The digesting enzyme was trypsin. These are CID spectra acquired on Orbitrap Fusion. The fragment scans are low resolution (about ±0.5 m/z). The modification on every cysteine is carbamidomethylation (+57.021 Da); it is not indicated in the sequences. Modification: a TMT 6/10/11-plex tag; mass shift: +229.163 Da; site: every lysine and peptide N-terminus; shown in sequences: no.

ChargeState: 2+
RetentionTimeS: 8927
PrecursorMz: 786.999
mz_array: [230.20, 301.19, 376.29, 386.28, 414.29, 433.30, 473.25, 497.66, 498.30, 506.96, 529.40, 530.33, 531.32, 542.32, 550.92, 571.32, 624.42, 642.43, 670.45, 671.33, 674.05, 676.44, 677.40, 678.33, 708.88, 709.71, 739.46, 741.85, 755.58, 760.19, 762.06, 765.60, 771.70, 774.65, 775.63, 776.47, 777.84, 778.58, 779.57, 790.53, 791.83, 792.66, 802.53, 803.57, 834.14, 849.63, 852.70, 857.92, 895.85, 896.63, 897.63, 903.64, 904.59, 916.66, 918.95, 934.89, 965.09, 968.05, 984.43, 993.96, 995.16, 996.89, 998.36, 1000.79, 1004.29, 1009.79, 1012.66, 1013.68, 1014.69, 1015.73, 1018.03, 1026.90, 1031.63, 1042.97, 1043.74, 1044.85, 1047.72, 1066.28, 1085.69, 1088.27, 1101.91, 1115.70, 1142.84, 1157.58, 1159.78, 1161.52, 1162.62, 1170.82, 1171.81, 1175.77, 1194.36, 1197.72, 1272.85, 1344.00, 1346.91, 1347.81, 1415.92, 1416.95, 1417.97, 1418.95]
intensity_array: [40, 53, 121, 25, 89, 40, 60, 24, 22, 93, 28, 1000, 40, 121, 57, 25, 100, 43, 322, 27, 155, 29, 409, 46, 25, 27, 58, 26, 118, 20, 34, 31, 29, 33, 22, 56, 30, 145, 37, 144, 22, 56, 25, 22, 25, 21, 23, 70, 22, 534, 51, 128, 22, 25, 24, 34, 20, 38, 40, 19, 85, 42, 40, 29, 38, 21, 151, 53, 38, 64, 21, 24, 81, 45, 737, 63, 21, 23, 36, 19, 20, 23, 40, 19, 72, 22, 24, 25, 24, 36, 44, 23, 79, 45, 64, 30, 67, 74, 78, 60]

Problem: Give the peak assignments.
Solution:
y1	376.29
y2	433.30
y3	530.33
y4	677.40
y5	790.53
y6	903.64
y7	1031.63
y8	1159.78
y9	1272.85
b1	301.19
b2	414.29
b3	542.32
b4	670.45
b6	896.63
b7	1043.74
b9	1197.72
b5-H2O	765.60
a2	386.28
a4	642.43
a5	755.58
a7	1015.73
y3 13C	531.32
b4 13C	671.33
y4 13C	678.33
b6 13C	897.63
y6 13C	904.59
b7 13C	1044.85

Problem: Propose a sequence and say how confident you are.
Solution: ALQQLLFPGK (0.99)

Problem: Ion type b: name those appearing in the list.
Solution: b1, b2, b3, b4, b6, b7 and b9.

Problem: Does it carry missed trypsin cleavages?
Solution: None present.

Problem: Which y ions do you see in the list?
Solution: y1, y2, y3, y4, y5, y6, y7, y8 and y9.

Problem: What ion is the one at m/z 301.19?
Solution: For m/z 301.19, the assignment is b1: the first residue (A), charge 1+.